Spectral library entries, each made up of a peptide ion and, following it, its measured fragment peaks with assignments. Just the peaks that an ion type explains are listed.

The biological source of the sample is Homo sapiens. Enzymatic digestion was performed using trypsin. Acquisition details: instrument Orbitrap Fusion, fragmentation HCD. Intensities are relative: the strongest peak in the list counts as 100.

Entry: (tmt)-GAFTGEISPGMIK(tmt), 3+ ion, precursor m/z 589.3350
[
120.08/42 imm(F)
155.08/32 internal-PG
157.10/5 internal-SP-CO
183.11/6 internal-IS-H2O
185.09/6 internal-SP
187.07/7 internal-GE
201.12/5 internal-IS
230.17/81 intact tag
242.11/9 internal-SPG
286.12/15 internal-PGM
358.23/15 b_2
376.27/76 y_1
387.74/7 y_5(2+)
489.36/42 y_2
505.30/18 b_3
606.34/17 b_4
620.40/21 y_3
663.36/27 b_5
677.42/48 y_4
764.41/31 a_6
774.48/37 y_5
792.41/100 b_6
861.51/10 y_6
877.49/4 a_7
905.50/10 b_7
992.52/8 b_8
]
Match probability: 0.99

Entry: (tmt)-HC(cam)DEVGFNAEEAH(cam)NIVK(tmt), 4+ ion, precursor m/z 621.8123
[
120.08/61 imm(F)
133.04/12 imm(C(cam))
230.17/100 intact tag
264.13/8 b_2(2+)
321.65/83 b_3(2+)
367.23/33 b_1
376.27/66 y_1
386.17/57 b_4(2+)
448.78/23 y_5(2+)
464.21/9 b_6(2+)
475.34/36 y_2
484.30/9 y_6(2+)
588.42/19 y_3
613.34/14 y_8(2+)
642.28/36 b_3
648.86/12 y_9(2+)
702.47/38 y_4
705.88/15 y_10(2+)
743.33/11 a_4
771.32/46 b_4
807.92/11 y_12(2+)
896.55/12 y_5
927.42/18 b_6
]
Match probability: 0.90

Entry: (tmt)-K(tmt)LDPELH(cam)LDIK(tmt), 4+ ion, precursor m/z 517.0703
[
199.11/2 internal-PE-CO
227.10/5 internal-PE
230.17/20 intact tag
280.18/5 internal-LH(cam)-CO
294.22/2 b_1(2+)
308.17/9 internal-LH(cam)
376.27/22 y_1
408.27/100 b_3(2+)
423.20/2 internal-H(cam)LD
450.27/6 b_7(3+)
450.60/6 b_7(3+)+i
456.28/12 y_5(2+)
489.36/30 y_2
512.82/3 y_6(2+)
521.32/62 b_5(2+)
526.31/10 b_9(3+)
534.26/2 internal-PELH(cam)
577.86/31 b_6(2+)
604.38/30 y_3
625.87/10 y_8(2+)
717.47/27 y_4
815.53/5 b_3
911.55/3 y_5
]
Match probability: 0.90

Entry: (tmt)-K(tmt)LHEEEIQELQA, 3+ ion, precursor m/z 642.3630
[
200.10/18 y_2-H2O
201.09/16 y_2-NH3
218.11/5 y_2
230.17/24 intact tag
419.29/11 b_3(2+)
483.81/12 b_4(2+)
548.33/25 b_5(2+)
587.43/4 b_1
603.84/2 b_6-H2O(2+)
612.85/100 b_6(2+)
660.39/2 b_7-H2O(2+)
669.39/35 b_7(2+)
700.51/2 b_2
733.42/26 b_8(2+)
789.43/4 b_9-NH3(2+)
797.95/15 b_9(2+)
1224.70/4 b_6
]
Match probability: 0.99